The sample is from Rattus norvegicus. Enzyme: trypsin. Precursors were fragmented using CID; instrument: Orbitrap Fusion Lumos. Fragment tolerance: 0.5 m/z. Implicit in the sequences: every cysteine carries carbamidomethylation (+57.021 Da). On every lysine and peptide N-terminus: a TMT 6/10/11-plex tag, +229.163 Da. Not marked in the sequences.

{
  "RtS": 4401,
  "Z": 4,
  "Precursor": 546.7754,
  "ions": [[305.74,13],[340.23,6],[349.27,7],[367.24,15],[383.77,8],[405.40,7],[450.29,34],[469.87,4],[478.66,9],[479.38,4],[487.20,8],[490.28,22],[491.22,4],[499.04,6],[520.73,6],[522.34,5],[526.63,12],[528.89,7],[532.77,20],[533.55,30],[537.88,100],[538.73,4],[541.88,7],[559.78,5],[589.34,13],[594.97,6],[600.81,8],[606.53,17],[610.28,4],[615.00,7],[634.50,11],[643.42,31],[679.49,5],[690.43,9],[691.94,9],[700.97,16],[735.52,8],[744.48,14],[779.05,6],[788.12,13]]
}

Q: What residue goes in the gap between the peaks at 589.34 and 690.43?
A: The gap comes to 101.09. The residue that fits is threonine (T), residue mass 101.05.

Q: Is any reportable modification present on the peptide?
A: Negative.

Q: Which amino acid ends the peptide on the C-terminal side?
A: K, lysine.

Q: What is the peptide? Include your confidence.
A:
* HWGSSDGQGSEHTVNK [0.99]

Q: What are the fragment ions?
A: {"305.74": "b3^2+", "349.27": "b4^2+", "367.24": "b1", "450.29": "b6^2+", "478.66": "b7^2+ or y6^2+", "490.28": "y2", "491.22": "y2 iso1", "522.34": "y7^2+", "532.77": "b13^3+", "589.34": "y3", "610.28": "b3", "634.50": "y10-H2O^2+", "643.42": "y10^2+", "690.43": "y4", "691.94": "y11-H2O^2+", "700.97": "y11^2+", "744.48": "y12^2+", "788.12": "y13^2+"}

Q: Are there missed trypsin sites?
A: It has none.